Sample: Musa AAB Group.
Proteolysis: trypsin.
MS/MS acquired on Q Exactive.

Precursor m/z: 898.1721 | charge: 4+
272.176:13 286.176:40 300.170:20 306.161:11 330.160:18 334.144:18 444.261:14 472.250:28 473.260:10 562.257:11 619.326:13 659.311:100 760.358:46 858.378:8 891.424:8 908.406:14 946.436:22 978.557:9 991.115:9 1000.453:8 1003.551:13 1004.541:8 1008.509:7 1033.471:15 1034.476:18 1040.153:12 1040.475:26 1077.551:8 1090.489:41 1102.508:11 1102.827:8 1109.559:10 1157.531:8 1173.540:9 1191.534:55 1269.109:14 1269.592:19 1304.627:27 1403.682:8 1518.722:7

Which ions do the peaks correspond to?
272.176 (LW-CO internal) | 286.176 (b3) | 300.170 (LW internal) | 330.160 (y6++) | 444.261 (a4) | 472.250 (b4) | 562.257 (y5) | 619.326 (b5) | 659.311 (y6) | 760.358 (y7) | 908.406 (y16++) | 946.436 (y8) | 991.115 (y26+++) | 1000.453 (y18++) | 1033.471 (y9) | 1034.476 (y9 M+1) | 1040.153 (y27+++) | 1090.489 (y10) | 1173.540 (y11-H2O) | 1191.534 (y11) | 1269.109 (y23++) | 1304.627 (y12) | 1403.682 (y13) | 1518.722 (y14)

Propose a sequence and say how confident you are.
TALWFWM[Oxidation]TPQSPKPSC[Carbamidomethyl]HDVITGSWTPSNADR, probability 95%

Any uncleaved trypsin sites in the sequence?
None present.

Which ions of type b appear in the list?
b3, b4 and b5.

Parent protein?
chitinase (GSMUA_190570.1, A0A804IH58, Musa acuminata), residues 225 to 255.